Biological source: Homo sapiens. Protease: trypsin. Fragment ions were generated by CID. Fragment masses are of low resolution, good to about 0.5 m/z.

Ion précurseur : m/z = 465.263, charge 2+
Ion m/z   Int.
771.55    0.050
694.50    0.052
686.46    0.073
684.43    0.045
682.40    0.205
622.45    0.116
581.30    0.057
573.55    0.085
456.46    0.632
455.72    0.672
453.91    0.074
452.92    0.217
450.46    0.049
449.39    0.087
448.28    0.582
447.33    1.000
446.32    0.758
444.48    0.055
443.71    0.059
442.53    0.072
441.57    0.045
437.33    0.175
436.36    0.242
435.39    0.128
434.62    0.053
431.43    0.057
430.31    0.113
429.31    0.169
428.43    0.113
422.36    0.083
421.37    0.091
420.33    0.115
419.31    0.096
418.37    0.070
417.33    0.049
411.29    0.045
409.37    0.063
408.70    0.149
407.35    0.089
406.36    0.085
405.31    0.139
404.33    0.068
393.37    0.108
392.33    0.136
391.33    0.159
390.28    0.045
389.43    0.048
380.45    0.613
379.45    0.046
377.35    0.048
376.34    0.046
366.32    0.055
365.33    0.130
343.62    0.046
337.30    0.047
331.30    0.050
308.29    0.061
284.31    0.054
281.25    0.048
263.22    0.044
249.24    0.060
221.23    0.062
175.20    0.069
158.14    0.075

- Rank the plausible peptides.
  IGHGFALSK 99%

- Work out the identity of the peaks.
  308.29: b_3
365.33: b_4
380.45: y_7++
408.70: y_8++
418.37: y_4
456.46: precursor-H2O++
622.45: y_6